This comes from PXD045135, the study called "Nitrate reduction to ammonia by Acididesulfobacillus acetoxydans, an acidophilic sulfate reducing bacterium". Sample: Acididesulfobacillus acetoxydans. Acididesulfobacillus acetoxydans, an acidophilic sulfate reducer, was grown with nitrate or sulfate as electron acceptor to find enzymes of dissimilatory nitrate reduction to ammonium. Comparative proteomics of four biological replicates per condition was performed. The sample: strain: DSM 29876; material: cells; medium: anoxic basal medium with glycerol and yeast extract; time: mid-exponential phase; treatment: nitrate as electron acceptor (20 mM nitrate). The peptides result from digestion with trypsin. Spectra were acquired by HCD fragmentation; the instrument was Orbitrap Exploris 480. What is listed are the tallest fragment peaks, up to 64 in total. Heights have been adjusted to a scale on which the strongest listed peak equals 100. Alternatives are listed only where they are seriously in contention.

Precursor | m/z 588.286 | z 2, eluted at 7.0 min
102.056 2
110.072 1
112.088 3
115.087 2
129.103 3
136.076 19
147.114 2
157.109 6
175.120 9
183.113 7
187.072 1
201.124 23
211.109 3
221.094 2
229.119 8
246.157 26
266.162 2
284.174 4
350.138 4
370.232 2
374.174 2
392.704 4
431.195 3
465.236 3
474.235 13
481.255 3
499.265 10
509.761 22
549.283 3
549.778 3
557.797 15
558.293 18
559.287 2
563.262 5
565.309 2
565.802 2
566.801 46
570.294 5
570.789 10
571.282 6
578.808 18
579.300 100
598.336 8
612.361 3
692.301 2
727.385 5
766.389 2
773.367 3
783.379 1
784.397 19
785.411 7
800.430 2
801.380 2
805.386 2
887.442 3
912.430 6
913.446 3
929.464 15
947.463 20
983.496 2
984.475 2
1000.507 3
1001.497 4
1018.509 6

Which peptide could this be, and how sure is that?
EVYGEVSQHK - probable

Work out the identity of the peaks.
102.056: a1, 110.072: imm H, 129.103: y1-H2O, 136.076: imm Y, 147.114: y1, 201.124: a2, 211.109: b2-H2O, 229.119: b2, 266.162: y2-H2O, 284.174: y2, 350.138: internal-YGE, 374.174: b3-H2O, 392.704: y7 2+, 431.195: b4-H2O, 465.236: y8-H2O 2+, 474.235: y8 2+, 481.255: y4-H2O, 499.265: y4, 598.336: y5, 727.385: y6, 766.389: y7-H2O, 784.397: y7, 929.464: y8-H2O, 947.463: y8
Probable second peptide in the scan: RGRIEGMEAR [z=2] - 175.120: y1, 246.157: y2, 370.232: b3, 563.262: y5, 612.361: b5, 800.430: b7, 1000.507: b9, 1018.509: y9